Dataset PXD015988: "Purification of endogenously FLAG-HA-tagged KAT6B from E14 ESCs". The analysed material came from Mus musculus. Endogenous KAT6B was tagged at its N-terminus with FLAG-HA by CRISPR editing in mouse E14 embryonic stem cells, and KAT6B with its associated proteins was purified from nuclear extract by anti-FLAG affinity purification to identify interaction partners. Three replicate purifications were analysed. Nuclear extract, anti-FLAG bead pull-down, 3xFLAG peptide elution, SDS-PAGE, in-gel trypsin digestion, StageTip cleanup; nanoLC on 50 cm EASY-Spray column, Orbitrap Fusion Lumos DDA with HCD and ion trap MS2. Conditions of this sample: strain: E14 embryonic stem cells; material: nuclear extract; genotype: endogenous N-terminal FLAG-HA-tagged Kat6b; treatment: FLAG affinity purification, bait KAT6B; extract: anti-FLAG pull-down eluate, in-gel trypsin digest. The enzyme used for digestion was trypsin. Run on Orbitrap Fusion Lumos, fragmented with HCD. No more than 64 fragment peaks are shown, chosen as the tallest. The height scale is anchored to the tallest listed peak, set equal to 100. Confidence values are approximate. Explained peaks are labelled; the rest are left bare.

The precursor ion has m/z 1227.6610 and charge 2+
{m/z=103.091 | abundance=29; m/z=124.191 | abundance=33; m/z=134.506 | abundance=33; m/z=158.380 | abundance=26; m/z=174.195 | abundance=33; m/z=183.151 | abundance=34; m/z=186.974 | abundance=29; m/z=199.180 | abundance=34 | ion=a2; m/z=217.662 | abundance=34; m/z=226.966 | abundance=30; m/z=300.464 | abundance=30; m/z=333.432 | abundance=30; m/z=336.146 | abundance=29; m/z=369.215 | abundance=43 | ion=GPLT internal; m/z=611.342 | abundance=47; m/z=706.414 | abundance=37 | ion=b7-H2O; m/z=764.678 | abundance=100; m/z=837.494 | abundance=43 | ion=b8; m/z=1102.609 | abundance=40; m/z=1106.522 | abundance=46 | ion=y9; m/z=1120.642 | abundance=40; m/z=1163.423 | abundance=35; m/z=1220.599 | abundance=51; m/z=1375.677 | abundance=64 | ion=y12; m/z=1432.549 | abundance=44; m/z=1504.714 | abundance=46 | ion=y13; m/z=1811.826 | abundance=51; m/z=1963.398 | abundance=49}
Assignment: ILGPLTEILEGVLQADQQLM[+15.9949]EK (low)